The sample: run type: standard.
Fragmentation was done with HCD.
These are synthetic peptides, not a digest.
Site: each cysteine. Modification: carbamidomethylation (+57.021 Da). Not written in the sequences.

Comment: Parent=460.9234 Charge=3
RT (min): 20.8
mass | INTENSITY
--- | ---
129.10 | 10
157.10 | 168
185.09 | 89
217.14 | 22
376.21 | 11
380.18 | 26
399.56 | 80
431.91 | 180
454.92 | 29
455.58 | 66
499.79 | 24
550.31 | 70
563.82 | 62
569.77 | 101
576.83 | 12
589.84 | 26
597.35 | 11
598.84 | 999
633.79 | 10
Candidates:
#1 SPPTASLTRTPPR (90%)
Modifications: none; Formula: C59H101N19O19; Calculated mass: 1379.7521 Da; Explained intensity: 83%; Residues the ladder does not order: A5-R13
Peak identities:
a2	157.10
b2	185.09
y11^3	399.56
y12^3	431.91
prec-18^3	454.92
y9^2	499.79
y10^2	550.31
y11-18^2	589.84
y11^2	598.84